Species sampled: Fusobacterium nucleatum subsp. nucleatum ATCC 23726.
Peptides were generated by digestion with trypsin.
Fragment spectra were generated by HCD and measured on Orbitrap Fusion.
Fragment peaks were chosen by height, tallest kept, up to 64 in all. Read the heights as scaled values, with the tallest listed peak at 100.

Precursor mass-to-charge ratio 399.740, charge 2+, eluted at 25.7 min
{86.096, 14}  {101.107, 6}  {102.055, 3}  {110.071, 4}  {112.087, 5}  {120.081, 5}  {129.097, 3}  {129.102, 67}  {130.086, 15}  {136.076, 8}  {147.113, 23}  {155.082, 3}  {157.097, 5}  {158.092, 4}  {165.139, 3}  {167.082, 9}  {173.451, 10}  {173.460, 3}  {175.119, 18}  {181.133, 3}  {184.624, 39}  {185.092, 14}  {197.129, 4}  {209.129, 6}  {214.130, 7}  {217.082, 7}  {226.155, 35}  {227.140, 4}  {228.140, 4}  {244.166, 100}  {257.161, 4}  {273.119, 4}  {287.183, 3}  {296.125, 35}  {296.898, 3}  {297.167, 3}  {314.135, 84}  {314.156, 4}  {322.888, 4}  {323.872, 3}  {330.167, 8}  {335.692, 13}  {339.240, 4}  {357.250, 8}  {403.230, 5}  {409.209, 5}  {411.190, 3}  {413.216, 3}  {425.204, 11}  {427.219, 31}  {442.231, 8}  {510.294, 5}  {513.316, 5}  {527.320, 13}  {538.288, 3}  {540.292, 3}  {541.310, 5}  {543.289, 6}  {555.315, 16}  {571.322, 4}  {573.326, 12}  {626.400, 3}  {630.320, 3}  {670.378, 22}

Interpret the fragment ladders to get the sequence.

At charge 2+, a precursor m/z of 399.740 gives a neutral mass of 797.465 Da.

With water plus a proton (19.018) as the starting point, the y ladder from the C-terminus reads:
y1 147.113: +128.095 = K
y2 244.166: +97.053 = P
y3 357.250: +113.084 = L/I
y5 573.326: +216.076 = perhaps D + T, or E + S (order unknown)
y6 670.378: +97.052 = P
End of the y ladder to MH+: 128.09 = K

b series, reading in from the N-terminus, initial value a proton (1.007):
b2 226.155: +225.148 = perhaps K + P (order unknown)
b4 442.231: +216.076 = perhaps D + T, or E + S (order unknown)
b5 555.315: +113.084 = L/I
Final b -> MH+ less water: 225.15 = perhaps K + P (order unknown)

Reading, N- to C-terminus: KP[216.076]LPK (unresolved stretches are given as masses). L stands for leucine or isoleucine, which have the same mass.

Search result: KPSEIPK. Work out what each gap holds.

216.076 = SE (calculated 216.075)
Calculated mass 797.465 Da; observed 797.465 Da.

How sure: firm, 99%
Ion assignments:
- 86.096: immonium L/I
- 101.107: a(1)
- 102.055: immonium E
- 129.102: y(1)-18
- 130.086: y(1)-17
- 147.113: y(1)
- 209.129: b(2)-17
- 226.155: b(2)
- 227.140: y(2)-17
- 244.166: y(2)
- 296.125: PSE-18 internal
- 314.135: PSE internal
- 330.167: SEI internal
- 335.692: y(6)^2
- 339.240: y(3)-18
- 357.250: y(3)
- 425.204: b(4)-17
- 427.219: PSEI internal
- 442.231: b(4)
- 527.320: a(5)
- 538.288: b(5)-17
- 555.315: b(5)
- 573.326: y(5)
- 670.378: y(6)